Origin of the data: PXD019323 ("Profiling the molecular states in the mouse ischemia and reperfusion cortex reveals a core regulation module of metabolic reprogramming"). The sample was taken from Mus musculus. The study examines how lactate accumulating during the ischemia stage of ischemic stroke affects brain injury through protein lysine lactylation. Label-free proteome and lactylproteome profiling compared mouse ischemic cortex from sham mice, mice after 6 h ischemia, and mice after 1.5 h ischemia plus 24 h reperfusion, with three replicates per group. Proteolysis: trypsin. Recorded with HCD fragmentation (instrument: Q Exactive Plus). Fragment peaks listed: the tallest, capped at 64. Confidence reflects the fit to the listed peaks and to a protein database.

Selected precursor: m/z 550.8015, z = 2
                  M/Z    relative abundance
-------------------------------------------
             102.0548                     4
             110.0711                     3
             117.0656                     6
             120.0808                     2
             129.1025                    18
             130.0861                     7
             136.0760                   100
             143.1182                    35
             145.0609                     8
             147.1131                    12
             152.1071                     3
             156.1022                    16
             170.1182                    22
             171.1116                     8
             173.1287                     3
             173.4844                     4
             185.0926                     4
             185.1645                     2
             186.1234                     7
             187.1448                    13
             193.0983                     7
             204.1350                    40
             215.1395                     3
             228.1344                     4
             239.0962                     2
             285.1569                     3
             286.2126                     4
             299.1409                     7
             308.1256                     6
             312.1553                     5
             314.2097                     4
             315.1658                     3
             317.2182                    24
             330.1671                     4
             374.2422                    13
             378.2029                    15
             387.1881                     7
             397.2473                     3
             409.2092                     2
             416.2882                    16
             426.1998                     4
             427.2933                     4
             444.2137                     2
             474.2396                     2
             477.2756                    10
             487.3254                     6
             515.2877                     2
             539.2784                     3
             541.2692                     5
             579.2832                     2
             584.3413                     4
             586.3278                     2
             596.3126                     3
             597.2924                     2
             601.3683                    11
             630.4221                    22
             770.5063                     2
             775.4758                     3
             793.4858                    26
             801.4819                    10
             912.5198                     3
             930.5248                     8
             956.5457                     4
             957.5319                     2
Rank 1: SGYYK[+86.0368]VLGK
Estimated confidence: 90%
Next best: none in contention
Calculated monoisotopic mass: 1099.5914 Da | Precursor mass error: -2.6 ppm | Explained intensity: 65% | Bonds covered: 7 of 8 | Protein match: Large ribosomal subunit protein uL15 (Rpl27a, P14115) | Protein's organism: Mus musculus | Neutral mass: 1099.588 Da | Residues whose order the peaks leave open: S1-G2
Ions assigned: 136.0760 = immonium Y, 204.1350 = y2, 143.1182 = int. LG-28, 793.4858 = y6, 317.2182 = y3, 630.4221 = y5, 129.1025 = y1-18, 416.2882 = y4, 378.2029 = int. YK[+86.0368], 147.1131 = y1, 477.2756 = int. YK[+86.0368]V, 171.1116 = int. LG, 145.0609 = b2, 130.0861 = y1-17, 186.1234 = y2-18, 117.0656 = a2, 308.1256 = b3, 541.2692 = int. YYK[+86.0368], 956.5457 = y7, 314.2097 = int. K[+86.0368]V, 427.2933 = int. K[+86.0368]VL, 286.2126 = int. K[+86.0368]V-28, 397.2473 = y6^2